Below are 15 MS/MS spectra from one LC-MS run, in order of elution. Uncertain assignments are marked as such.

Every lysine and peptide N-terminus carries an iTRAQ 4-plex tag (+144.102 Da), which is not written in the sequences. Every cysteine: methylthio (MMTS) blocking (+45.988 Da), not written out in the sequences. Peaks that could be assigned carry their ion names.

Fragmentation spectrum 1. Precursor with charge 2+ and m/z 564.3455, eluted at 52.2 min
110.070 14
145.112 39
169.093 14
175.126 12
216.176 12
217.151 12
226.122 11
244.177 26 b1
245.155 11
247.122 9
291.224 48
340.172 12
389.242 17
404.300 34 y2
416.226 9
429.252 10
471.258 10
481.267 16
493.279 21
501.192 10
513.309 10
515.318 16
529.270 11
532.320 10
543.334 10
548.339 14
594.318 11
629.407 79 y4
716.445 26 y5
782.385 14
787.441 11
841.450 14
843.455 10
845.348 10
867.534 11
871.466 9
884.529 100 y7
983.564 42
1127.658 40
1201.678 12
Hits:
1. VPASPQLK - 95%
Modifications: only the fixed ones | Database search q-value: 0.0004 | Residues whose order the peaks leave open: P2-A3, P5-Q6, L7-K8

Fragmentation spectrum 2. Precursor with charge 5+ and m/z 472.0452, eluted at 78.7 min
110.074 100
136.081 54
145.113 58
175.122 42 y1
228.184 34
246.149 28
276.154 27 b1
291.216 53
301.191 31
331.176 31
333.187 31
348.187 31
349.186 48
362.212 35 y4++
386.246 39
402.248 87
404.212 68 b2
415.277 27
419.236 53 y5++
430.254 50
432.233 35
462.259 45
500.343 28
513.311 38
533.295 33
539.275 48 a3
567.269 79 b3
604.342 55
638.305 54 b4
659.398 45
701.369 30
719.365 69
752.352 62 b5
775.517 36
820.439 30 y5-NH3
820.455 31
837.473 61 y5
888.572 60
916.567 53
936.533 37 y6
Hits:
1. MQYANPNTEGAVVNFKER - 99%
Modifications: only the fixed ones | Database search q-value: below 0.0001 | Residues whose order the peaks leave open: P6-V12, F15-E17

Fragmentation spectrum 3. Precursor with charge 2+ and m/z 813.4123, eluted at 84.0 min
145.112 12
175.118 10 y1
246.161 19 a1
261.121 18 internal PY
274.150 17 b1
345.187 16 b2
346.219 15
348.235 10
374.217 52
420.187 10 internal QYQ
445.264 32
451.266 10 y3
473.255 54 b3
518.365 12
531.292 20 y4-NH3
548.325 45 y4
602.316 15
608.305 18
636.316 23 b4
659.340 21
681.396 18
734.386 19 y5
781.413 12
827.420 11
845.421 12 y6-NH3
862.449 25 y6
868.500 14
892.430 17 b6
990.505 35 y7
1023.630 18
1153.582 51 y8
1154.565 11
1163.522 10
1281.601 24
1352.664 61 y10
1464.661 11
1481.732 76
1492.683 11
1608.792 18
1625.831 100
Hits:
1. EAQYQQWPYIR - 99%
Modifications: only the fixed ones | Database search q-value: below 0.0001 | Residues whose order the peaks leave open: Y9-I10

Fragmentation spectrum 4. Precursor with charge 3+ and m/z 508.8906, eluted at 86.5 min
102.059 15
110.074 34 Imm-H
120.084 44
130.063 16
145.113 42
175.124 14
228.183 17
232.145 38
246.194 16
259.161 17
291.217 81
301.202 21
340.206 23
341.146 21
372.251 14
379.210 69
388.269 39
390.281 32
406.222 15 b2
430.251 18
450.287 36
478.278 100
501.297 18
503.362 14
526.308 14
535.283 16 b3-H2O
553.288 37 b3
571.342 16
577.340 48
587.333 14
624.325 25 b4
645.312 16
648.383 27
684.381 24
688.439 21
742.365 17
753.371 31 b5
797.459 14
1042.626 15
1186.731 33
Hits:
1. NFFAEHPQDFE - 90%
Modifications: only the fixed ones | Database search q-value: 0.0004 | Residues whose order the peaks leave open: N1-F2, H6-E11

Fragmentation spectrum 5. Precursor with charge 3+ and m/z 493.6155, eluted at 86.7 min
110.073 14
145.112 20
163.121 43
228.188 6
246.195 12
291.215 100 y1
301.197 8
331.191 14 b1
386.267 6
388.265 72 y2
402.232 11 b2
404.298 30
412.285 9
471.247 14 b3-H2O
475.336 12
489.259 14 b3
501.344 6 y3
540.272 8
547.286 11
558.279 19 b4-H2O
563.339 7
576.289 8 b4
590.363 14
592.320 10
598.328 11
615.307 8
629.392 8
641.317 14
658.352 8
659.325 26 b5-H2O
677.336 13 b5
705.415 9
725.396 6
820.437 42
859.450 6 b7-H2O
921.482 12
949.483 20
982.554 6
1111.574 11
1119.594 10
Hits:
1. WASSTLSTLPK - 99%
Modifications: only the fixed ones | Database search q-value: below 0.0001 | Residues whose order the peaks leave open: L6-T8

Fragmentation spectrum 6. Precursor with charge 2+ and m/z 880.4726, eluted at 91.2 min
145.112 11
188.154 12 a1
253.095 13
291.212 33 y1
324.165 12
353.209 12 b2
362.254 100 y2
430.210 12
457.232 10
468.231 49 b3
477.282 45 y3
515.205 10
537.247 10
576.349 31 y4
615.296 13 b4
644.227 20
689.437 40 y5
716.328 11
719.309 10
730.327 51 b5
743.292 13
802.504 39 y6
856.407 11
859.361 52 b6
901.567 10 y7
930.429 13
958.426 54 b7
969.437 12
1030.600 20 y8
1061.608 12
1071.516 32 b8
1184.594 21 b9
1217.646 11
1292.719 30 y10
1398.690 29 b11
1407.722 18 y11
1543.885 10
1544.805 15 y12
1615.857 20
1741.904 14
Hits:
1. AHDFDEVILVDAK - 99%
Modifications: only the fixed ones | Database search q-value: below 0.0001 | Residues whose order the peaks leave open: none

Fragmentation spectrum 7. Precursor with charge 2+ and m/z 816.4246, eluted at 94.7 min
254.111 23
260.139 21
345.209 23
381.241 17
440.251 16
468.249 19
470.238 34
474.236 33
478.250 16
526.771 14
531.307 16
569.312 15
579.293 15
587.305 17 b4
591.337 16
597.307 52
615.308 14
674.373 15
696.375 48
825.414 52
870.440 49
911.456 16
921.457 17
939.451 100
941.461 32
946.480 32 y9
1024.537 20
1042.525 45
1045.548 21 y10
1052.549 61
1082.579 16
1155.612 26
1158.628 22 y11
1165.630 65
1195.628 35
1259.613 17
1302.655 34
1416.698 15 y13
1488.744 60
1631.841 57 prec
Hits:
1. AEELVNATETLAAR - 60%

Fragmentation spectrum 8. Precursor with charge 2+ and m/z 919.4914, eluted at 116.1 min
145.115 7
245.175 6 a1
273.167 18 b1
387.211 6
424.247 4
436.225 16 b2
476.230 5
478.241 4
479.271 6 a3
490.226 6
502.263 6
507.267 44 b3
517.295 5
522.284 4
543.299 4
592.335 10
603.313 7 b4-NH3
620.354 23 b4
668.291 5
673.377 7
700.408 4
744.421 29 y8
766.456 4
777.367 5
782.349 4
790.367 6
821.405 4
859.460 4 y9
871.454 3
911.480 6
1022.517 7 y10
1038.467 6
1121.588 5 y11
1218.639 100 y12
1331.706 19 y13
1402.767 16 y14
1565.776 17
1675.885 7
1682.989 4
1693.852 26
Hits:
1. QYALPVYDAGVLTAGR - 90%
Modifications: only the fixed ones | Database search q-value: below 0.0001 | Residues whose order the peaks leave open: A9-R16

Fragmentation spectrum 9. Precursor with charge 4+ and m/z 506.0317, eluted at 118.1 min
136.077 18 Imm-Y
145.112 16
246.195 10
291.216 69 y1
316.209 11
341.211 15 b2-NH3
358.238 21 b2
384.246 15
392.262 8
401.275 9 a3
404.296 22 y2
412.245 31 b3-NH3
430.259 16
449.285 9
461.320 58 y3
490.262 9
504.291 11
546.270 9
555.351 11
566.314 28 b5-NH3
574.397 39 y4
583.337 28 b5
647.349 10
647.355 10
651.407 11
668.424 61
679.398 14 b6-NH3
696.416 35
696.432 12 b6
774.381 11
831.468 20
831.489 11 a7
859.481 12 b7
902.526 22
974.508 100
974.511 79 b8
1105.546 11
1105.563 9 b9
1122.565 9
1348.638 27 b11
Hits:
1. GRAPGLYDMQDVLGLK - 99%
Modifications: only the fixed ones | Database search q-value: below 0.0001 | Residues whose order the peaks leave open: G1-R2, A3-G5, Q10-D11

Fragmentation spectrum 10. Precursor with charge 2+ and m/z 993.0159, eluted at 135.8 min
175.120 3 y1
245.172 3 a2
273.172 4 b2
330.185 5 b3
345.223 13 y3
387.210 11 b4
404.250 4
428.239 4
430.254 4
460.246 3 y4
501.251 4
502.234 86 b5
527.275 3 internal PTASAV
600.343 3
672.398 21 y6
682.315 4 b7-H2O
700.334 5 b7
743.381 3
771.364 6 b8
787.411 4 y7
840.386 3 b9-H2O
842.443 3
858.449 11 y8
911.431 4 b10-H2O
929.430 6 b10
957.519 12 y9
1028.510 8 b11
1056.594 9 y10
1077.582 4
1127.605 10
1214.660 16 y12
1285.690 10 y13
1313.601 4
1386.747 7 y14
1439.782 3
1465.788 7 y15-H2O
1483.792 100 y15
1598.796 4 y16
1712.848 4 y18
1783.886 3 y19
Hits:
1. GAGGDPTASAVVADLVDVAR - 99%
Modifications: only the fixed ones | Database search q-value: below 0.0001 | Residues whose order the peaks leave open: S9-A10, L15-V16, V18-A19

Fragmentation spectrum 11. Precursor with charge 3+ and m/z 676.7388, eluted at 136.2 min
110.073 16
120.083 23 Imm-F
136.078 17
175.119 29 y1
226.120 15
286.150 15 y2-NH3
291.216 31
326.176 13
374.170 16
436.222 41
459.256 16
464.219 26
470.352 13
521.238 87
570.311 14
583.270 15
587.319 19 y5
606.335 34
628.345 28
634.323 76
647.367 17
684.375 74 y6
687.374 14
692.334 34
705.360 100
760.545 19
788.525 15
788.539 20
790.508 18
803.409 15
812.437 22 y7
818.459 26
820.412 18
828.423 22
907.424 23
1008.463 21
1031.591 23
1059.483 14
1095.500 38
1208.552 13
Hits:
1. LKFLIEALQPQGVQR - 90%
Modifications: only the fixed ones | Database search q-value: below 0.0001 | Residues whose order the peaks leave open: L1-L8, Q11-Q14

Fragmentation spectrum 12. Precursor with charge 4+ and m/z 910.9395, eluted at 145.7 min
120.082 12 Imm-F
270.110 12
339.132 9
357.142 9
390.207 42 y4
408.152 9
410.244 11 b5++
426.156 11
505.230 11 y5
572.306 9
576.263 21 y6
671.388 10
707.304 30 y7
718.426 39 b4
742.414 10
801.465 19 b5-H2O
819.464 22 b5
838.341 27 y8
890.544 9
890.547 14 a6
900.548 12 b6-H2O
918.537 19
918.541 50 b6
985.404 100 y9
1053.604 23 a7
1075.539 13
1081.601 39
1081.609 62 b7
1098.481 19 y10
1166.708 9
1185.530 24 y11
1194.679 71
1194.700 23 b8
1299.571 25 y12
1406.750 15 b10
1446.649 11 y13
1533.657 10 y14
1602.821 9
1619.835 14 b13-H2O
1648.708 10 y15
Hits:
1. VSKDTVYLPDGSSVQQDSFNSIFMMADSGAR - 99%
Modifications: only the fixed ones | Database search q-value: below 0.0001 | Residues whose order the peaks leave open: V1-D4, P9-D10, G11-Q16, S28-R31

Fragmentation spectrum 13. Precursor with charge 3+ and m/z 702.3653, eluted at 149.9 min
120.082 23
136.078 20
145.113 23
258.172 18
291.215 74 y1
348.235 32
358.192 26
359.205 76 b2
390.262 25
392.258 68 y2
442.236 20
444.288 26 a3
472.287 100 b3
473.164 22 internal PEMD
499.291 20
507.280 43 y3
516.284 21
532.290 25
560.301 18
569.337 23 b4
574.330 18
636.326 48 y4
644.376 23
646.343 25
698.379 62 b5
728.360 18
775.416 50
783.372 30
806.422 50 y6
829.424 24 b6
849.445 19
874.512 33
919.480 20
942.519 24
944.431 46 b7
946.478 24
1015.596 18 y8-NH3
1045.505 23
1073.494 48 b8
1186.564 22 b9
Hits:
1. VDLPEMDELLGIEDTK - 99%
Modifications: only the fixed ones | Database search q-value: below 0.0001 | Residues whose order the peaks leave open: V1-D2, G11-I12

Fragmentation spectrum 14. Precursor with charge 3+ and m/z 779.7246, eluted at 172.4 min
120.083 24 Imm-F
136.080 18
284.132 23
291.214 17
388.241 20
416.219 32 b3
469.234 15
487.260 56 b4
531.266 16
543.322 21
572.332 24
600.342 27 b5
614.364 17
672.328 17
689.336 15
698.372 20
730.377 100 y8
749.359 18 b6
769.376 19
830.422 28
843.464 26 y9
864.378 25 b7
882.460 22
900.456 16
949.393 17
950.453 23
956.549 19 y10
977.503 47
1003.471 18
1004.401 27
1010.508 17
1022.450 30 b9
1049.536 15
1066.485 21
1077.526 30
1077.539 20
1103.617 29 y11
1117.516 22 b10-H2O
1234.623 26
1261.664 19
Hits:
1. AEAAICDGTIVFLLPGSTGGVR - 90%
Modifications: only the fixed ones | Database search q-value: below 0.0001 | Residues whose order the peaks leave open: A1-A3, G8-T9, I10-V11, P15-R22

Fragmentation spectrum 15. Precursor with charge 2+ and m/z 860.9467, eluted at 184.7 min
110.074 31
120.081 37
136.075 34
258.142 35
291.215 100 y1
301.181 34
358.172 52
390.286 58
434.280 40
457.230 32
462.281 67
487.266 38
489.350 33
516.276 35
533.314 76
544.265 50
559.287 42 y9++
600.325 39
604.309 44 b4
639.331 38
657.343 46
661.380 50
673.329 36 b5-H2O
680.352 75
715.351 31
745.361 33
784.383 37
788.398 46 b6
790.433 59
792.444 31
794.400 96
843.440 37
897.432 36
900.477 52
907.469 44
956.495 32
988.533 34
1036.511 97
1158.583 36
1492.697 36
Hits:
1. DRSTSPSSAPWNK - 55%
2. TSFHRTNRSNLSR as its M+1 isotope - 5%
Further peaks fit a co-eluting peptide: FGLAM(+15.99)NLEQDNVGAVVLGEFSGLQEGDVVK [z=4] - 390.286 is y2; 462.281 is b3; 489.350 is y3; 680.352 is b5; 794.400 is b6

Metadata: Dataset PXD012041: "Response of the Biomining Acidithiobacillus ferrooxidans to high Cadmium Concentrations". Sample from Acidithiobacillus ferrooxidans ATCC 53993. Conditions of this sample: strain: ATCC 53993; material: cells; itraq mix: control (114), adapted to 100 mM CdSO4 (115), 60 min shock in 75 mM CdSO4 (116). Proteins were digested with trypsin. The spectra were recorded on TripleTOF 5600.